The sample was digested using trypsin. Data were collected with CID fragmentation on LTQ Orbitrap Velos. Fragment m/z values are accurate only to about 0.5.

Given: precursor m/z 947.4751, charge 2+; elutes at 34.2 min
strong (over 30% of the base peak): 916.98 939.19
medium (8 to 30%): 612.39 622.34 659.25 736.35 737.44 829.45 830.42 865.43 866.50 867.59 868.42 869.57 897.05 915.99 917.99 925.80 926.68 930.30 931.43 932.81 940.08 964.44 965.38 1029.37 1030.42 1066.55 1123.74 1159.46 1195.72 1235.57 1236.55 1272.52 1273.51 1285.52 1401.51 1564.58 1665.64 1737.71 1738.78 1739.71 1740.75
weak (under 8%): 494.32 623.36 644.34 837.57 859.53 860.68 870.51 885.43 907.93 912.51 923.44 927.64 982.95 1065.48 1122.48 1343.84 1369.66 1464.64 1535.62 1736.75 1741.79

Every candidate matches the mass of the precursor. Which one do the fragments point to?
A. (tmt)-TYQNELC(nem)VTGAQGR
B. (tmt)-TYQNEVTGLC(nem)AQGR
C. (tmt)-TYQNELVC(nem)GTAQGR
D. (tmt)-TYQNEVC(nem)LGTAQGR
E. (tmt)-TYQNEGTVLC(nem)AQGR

(tmt)-TYQNEVTGLC(nem)AQGR, choice B. Matched b and y ions by option: 7 for A, 13 for B, 7 for C, 8 for D and 9 for E.

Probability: 0.99
Peaks accounted for:
494.32 → b2
622.34 → b3
659.25 → y5
736.35 → b4
829.45 → y7
865.43 → b5
912.51 → y8-H2O
930.30 → y8
939.19 → p-NH3^2+
964.44 → b6
1029.37 → y9
1065.48 → b7
1122.48 → b8
1235.57 → b9
1272.52 → y11